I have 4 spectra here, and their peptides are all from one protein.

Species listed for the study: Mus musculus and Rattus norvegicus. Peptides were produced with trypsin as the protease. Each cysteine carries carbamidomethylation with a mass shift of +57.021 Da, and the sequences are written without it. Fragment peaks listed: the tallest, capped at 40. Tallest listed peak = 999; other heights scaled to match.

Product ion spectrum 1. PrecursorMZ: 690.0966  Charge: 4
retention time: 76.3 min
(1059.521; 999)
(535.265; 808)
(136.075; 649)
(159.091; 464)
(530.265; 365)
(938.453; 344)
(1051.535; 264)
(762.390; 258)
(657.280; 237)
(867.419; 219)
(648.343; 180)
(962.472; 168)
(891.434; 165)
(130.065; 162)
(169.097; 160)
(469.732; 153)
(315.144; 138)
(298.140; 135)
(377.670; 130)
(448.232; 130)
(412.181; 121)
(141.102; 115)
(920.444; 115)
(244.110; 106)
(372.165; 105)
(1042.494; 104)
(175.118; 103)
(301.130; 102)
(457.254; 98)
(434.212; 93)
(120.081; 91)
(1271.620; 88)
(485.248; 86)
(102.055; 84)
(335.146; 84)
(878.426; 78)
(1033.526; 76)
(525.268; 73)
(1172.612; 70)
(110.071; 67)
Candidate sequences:
* APSAGTDGPLALYGWGALPAENISLCR (0.98)
Labelled peaks:
mz,ion
1059.521,y9
535.265,y4
136.075,imm Y
159.091,imm W
530.265,y9^2
938.453,b11
1051.535,b12
762.390,y6
657.280,b8
867.419,b10
648.343,y5
962.472,y8
891.434,y7
169.097,b2
315.144,internal WGA
298.140,internal PAE
448.232,y3
412.181,internal PAEN
141.102,a2
920.444,b11-H2O
244.110,internal GW
372.165,internal GWGA
1042.494,y9-NH3
175.118,y1
301.130,internal GWG
1271.620,b14
102.055,imm E
335.146,y2
1033.526,b12-H2O
525.268,internal PAENI
1172.612,y10

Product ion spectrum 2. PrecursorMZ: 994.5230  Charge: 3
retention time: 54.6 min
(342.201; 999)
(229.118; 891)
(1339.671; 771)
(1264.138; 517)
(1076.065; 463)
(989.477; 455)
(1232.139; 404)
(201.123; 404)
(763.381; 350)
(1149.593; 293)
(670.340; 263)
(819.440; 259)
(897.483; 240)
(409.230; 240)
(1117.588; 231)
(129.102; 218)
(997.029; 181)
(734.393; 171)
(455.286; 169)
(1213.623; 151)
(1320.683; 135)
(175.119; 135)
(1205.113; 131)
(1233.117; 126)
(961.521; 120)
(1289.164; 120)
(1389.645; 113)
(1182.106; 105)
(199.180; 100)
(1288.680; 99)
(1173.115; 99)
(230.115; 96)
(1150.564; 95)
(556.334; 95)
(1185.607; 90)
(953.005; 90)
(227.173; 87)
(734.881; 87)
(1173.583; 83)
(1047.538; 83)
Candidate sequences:
* DILITQM[+15.9949]GTAQGVGLKPGPVPEPGAEPHR (0.99)
Labelled peaks:
mz,ion
342.201,b3
229.118,b2
1339.671,y13
1264.138,y25^2
1076.065,y22^2
1232.139,y25-CH4SO^2
201.123,a2
763.381,y7
1149.593,y23^2
670.340,y13^2
819.440,y16^2
897.483,y18^2
409.230,y3
1117.588,y23-CH4SO^2
997.029,b20^2
734.393,y14^2
455.286,b4
1213.623,y24^2
1320.683,y26^2
175.119,y1
1205.113,y24-NH3^2
961.521,y19^2
1289.164,y26-CH4SO^2 iso1
199.180,internal IL-CO
1288.680,y26-CH4SO^2
230.115,internal TQ
556.334,b5
1185.607,y11
953.005,y19-NH3^2
227.173,internal IL

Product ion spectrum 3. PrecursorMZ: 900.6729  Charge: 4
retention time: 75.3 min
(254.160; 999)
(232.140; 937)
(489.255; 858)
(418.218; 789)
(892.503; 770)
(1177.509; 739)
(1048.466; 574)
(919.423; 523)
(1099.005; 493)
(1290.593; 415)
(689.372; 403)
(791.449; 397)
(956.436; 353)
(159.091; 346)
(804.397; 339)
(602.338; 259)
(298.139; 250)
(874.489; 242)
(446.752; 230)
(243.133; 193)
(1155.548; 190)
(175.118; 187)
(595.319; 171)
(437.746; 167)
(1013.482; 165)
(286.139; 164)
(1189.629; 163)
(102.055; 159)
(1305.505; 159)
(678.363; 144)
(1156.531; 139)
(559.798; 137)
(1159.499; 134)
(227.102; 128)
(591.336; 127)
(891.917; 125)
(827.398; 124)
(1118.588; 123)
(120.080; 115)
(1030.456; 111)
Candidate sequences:
* RPHSLSITPEAFDSDEELGDILEEDDSLAWGR (0.99)
Labelled peaks:
mz,ion
254.160,b2
232.140,y2
489.255,y4
418.218,y3
892.503,b8
1177.509,y10
1048.466,y9
919.423,y8
1099.005,b20^2
1290.593,y11
689.372,y6
791.449,b7
956.436,b17^2
159.091,imm W
804.397,y7
602.338,y5
298.139,internal PEA
874.489,b8-H2O
446.752,b8^2
243.133,internal EL
1155.548,b21^2
175.118,y1
595.319,b11^2
437.746,b8-H2O^2
286.139,internal LGD
1189.629,b11
102.055,imm E
678.363,b6
559.798,b10^2
1159.499,y10-H2O
227.102,internal PE
591.336,b5
891.917,b16^2
827.398,b15^2
1118.588,b10
120.080,imm F
1030.456,y9-H2O

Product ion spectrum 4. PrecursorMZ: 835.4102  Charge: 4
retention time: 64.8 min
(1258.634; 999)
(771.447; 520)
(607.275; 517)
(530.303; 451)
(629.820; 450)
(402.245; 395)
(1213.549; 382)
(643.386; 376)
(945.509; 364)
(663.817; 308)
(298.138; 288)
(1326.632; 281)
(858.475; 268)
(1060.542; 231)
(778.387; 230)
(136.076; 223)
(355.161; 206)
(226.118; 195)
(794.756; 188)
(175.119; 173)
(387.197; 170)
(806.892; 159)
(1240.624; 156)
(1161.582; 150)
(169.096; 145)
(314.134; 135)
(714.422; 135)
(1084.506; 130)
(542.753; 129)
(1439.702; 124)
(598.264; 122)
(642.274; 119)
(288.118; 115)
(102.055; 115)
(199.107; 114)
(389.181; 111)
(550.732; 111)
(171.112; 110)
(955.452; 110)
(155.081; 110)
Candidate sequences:
* LPHNATTGYEELLSEAGPAEPTDSSGALQGGLR (0.99)
Labelled peaks:
mz,ion
1258.634,y13
771.447,y8
607.275,b11^2
530.303,y5
629.820,y13^2
402.245,y4
1213.549,b11
643.386,y6
945.509,y10
663.817,b12^2
298.138,internal PAE
1326.632,b12
858.475,y9
1060.542,y11
778.387,y16^2
136.076,imm Y
355.161,internal EAGP
226.118,internal AGP
175.119,y1
806.892,y17^2
1240.624,y13-H2O
1161.582,y12
169.096,internal PA
314.134,internal PTD
714.422,y7
1084.506,b10
542.753,b10^2
1439.702,b13
598.264,b11-H2O^2
288.118,internal SEA
102.055,imm E
199.107,internal PT
171.112,internal GL
955.452,b9
155.081,internal GP

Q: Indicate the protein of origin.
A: Protein bassoon (Bsn, O88737, Mus musculus).